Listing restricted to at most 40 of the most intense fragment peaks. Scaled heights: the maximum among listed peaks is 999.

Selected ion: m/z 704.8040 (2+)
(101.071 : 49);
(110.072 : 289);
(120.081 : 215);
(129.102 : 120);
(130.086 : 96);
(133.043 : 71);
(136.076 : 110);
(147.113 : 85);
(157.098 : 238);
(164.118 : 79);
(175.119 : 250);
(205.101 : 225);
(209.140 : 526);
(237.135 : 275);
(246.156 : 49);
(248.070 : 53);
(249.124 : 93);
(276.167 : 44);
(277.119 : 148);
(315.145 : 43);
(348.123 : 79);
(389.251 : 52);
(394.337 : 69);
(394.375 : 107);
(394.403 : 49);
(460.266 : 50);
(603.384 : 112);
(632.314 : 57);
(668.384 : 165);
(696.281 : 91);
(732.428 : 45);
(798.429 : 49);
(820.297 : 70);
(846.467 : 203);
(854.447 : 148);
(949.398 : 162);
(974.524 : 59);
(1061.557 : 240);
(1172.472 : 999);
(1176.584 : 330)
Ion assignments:
175.119 y_1 +R
696.281 y_6
1172.472 y_10
237.135 b_2 +HV
209.140 a_2
348.123 TDM internal
110.072 imm. H
136.076 imm. Y
Best hit: HVPYTDMSDMGR
Match probability: 90%
Competing matches: none
Error: +1.7 ppm
Explained intensity: 42%
Bonds covered: 3 of 11
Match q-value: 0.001
Protein match: Leucine-rich repeat flightless-interacting protein 2 (A0A5K4F4D7)
Protein's organism: Schistosoma mansoni
Precursor neutral mass: 1407.593 Da

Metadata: This sample is of Schistosoma mansoni origin. Experimental condition: material: esophageal fragment; time: adult, 45 days after mouse infection. Digested with trypsin.